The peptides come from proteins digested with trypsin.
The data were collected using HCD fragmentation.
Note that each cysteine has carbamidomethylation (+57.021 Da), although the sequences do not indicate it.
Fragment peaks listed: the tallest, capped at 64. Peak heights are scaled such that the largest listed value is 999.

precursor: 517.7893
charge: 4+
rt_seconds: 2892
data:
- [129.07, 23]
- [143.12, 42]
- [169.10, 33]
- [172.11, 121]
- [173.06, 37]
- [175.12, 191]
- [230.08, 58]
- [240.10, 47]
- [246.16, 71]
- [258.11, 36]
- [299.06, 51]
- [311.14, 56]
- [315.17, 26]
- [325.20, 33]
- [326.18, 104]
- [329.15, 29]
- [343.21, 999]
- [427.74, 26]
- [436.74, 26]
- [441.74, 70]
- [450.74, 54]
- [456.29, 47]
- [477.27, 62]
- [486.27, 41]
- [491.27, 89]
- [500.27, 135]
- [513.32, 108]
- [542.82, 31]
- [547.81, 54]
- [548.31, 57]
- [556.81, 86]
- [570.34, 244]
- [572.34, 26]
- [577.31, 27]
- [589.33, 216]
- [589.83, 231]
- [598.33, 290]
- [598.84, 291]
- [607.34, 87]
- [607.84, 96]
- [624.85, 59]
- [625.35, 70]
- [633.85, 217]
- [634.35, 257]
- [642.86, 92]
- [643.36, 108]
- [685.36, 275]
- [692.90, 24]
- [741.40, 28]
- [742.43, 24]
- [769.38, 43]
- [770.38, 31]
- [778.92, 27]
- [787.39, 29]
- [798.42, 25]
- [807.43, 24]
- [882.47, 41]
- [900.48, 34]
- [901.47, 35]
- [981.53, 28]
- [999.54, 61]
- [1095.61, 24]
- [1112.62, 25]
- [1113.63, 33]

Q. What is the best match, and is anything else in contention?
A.
- EQAALHHLVLTAVDGGIPAR [very high]

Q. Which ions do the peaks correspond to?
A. y1+ 175.12, y2+ 246.16, y3+ 343.21, y3++ 172.11, y4+ 456.29, y5+ 513.32, y6+ 570.34, y7+ 685.36, b2+ 258.11, b3+ 329.15, b7+ 787.39, b8+ 900.48, b8++ 450.74, b9+ 999.54, b9++ 500.27, b10+ 1112.62, b10++ 556.81, b11++ 607.34, b12++ 642.86, y3-H2O+ 325.20, y3-NH3+ 326.18, b2-H2O+ 240.10, b3-H2O+ 311.14, b8-H2O+ 882.47, b8-H2O++ 441.74, b9-H2O+ 981.53, b9-H2O++ 491.27, b10-H2O++ 547.81, b11-H2O++ 598.33, b12-H2O++ 633.85, internal PA 169.10, internal DG 173.06, internal DGG 230.08, b10-H2O++ M+1 548.31, b11-H2O++ M+1 598.84, b11++ M+1 607.84, b12-H2O++ M+1 634.35, b12++ M+1 643.36, b8+ M+1 901.47, b10+ M+1 1113.63

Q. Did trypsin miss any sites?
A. None were missed.

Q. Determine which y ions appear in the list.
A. y1, y2, y3, y4, y5, y6 and y7.

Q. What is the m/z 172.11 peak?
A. mz=172.11; ion=y3++; description=the last 3 residues (PAR), charge 2+

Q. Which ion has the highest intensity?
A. Identity of m/z 343.21: y3+ - the last 3 residues (PAR), charge 1+.